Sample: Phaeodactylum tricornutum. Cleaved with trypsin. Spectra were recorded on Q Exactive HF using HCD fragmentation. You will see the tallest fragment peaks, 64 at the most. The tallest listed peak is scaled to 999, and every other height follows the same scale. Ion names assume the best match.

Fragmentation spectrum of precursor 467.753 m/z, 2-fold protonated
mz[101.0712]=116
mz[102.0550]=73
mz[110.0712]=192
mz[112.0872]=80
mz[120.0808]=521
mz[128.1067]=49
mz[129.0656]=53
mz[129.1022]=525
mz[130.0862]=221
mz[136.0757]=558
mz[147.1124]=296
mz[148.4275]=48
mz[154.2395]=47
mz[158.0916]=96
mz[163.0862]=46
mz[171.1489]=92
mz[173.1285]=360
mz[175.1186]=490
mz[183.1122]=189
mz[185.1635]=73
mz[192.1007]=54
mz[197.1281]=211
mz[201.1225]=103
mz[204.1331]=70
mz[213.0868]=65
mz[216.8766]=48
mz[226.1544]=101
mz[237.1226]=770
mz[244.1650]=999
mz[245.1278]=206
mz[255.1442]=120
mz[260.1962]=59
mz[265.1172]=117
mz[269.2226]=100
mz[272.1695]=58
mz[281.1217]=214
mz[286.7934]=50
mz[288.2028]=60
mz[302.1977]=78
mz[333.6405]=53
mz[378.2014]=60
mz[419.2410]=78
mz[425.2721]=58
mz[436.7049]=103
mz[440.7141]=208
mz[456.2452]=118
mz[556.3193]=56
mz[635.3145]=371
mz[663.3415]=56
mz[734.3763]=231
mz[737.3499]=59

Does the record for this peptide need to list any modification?
None to report.

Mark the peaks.
175.1186 (y1+ +R); 272.1695 (y2+ +P); 419.2410 (y3+ +F); 635.3145 (y5+ +SE); 734.3763 (y6+ +V); 201.1225 (b2+ +VT); 663.3415 (b6+); 158.0916 (y1-NH3+); 255.1442 (y2-NH3+); 183.1122 (b2-H2O+); 173.1285 (a2+); 102.0550 (imm(E)); 112.0872 (imm(R-NH3)); 120.0808 (imm(F))

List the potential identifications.
VTVSEFPR, 98%

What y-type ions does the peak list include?
y1, y2, y3, y5 and y6.

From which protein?
PLD phosphodiesterase domain-containing protein (PHATRDRAFT_46400, B7G133), residues 266 to 273.

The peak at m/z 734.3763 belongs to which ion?
m/z 734.3763 represents y6+, namely the last 6 residues (VSEFPR), charge 1+.

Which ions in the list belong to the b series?
b2 and b6.